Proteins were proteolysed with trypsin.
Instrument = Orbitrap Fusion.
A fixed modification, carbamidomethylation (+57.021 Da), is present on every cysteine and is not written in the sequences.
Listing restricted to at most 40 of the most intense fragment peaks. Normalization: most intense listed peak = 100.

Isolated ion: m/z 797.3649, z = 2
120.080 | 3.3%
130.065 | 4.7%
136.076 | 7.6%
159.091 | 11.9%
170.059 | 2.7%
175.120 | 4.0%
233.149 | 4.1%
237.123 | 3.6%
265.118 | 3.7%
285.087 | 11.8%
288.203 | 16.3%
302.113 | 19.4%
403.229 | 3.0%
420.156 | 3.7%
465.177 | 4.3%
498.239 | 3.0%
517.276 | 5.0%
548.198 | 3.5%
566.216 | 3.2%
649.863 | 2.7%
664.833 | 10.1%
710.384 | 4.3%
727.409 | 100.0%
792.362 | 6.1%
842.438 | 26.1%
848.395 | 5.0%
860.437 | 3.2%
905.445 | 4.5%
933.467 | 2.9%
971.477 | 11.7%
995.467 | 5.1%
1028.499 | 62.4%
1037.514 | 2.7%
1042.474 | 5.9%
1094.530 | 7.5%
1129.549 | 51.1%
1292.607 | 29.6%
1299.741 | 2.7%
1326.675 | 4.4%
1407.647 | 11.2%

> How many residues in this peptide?
13 residues in total.

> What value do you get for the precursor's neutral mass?
Subtract 1.00728 from the m/z and multiply the result by 2: 1592.715 Da.

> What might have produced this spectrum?
WDYTGEDPLNDLR, probability 0.99

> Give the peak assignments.
136.076,Imm-Y
159.091,Imm-W
175.120,y1
237.123,int. YT-CO
265.118,int. YT
288.203,y2
302.113,b2
403.229,y3
465.177,b3
517.276,y4
566.216,b4
710.384,y6-NH3
727.409,y6
842.438,y7
971.477,y8
1028.499,y9
1129.549,y10
1292.607,y11
1407.647,y12

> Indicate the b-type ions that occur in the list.
b2, b3 and b4.